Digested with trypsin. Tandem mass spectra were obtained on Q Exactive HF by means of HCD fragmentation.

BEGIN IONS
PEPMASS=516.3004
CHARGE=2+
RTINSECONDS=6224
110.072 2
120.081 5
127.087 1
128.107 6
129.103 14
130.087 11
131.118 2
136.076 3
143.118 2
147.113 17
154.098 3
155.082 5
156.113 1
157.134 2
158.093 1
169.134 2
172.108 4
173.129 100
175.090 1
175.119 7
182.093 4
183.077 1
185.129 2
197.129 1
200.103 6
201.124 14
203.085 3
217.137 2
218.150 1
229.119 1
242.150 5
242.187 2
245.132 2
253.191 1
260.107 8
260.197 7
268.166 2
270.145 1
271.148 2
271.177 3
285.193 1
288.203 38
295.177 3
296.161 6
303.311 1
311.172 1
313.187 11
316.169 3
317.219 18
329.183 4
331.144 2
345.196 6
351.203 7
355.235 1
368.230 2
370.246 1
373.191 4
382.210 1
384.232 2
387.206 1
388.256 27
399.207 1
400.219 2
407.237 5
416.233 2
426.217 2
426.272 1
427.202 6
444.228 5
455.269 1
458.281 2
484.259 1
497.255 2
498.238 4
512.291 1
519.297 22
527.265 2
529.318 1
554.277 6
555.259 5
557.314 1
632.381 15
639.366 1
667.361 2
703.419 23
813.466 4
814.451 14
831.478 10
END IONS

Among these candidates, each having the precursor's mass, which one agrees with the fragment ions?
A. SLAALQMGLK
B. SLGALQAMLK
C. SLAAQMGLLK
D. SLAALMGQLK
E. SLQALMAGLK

Answer: E
Number of matched b and y ions: 5 for A, 6 for B, 4 for C, 5 for D and 11 for E.

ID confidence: 99%
Explained peaks: 173.13: a2 | 388.26: y4 | 703.42: y7 | 519.30: y5 | 317.22: y3 | 147.11: y1 | 632.38: y6 | 201.12: b2 | 814.45: y8-17 | 129.10: y1-18 | 130.09: y1-17 | 313.19: internal LQA | 831.48: y8 | 260.11: internal MAG | 260.20: y2 | 200.10: internal QA | 242.15: internal LQ | 444.23: internal QALM | 329.18: b3 | 373.19: internal LMAG | 172.11: internal QA-28 | 316.17: internal ALM | 203.09: internal MA | 245.13: internal LM | 217.14: internal LM-28 | 185.13: internal AL | 400.22: b4 | 157.13: internal AL-28 | 242.19: y2-18 | 382.21: b4-18 | 426.27: internal LQAL | 370.25: y4-18 | 311.17: b3-18 | 175.09: internal MA-28 | 387.21: internal ALMA